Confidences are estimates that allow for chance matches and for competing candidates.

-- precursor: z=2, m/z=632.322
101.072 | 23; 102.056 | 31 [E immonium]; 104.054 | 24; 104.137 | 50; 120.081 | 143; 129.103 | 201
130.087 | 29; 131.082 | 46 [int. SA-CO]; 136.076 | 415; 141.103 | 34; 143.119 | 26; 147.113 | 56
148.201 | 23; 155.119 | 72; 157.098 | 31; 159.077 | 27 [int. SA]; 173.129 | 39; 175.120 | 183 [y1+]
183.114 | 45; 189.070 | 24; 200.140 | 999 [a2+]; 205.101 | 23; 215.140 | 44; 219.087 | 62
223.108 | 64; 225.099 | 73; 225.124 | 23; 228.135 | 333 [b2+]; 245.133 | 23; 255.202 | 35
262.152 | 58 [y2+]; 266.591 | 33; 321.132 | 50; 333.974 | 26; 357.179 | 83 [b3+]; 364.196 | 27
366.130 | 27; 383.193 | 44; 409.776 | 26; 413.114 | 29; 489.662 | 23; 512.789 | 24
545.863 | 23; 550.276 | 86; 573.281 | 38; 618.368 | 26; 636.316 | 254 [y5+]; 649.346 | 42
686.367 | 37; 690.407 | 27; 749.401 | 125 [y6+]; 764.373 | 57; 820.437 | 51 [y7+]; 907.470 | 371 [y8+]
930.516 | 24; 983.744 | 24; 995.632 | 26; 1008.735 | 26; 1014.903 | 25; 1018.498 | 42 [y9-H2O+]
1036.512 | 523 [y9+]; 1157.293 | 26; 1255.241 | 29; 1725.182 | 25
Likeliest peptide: NIESALSC[Propionamide]LSR
Posterior probability: 70%
Observed mass: 1262.629 Da

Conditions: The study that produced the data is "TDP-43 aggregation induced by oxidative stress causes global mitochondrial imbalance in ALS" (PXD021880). The sample derives from Mus musculus. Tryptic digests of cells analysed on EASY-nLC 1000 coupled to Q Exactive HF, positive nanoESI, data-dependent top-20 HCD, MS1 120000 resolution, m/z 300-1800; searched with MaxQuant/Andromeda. For digestion, trypsin was used. The measurements were made on Q Exactive HF. Fragment m/z values are singly charged equivalents where a charge could be assigned, and as recorded otherwise.